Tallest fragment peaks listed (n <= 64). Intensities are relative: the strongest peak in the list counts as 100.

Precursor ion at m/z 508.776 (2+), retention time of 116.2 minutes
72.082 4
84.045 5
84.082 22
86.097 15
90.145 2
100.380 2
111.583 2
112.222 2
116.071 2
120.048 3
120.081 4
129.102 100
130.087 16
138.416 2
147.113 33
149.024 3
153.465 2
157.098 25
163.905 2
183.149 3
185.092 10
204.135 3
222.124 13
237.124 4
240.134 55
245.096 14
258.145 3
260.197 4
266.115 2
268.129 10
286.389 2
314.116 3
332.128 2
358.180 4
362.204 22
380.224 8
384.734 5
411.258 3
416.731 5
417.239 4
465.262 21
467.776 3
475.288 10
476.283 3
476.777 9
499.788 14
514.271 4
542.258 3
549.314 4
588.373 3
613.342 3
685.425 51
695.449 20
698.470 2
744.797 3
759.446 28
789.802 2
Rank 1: SPM[Oxidation]PLISQK, confident
Modified residues: oxidation on M3 | Chemical formula: C44H77N11O14S | Matched intensity: 62% | Backbone bonds with an ion: 7 of 8 | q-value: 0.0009 | Source protein: Pyrroline-5-carboxylate reductase (proC, O25773) | Protein positions: 131-139 | Neutral mass: 1015.537 Da | Residues whose order the peaks leave open: S7-Q8
Peak labels: immonium Q-17 84.045, immonium K-17 84.082, immonium L/I 86.097, y1-18 129.102, y1-17 130.087, y1 147.113, a2 157.098, b2 185.092, y2-17 258.145, b3-64 268.129, b3-18 314.116, b3 332.128, int M[Oxidation]PL 358.180, y3 362.204, y7-64^2 384.734, int PLIS 411.258, y7^2 416.731, y8^2 465.262, y4 475.288, p-64^2 476.777, y5 588.373, y6 685.425

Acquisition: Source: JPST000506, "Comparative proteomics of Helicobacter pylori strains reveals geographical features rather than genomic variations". Digestion enzyme: trypsin.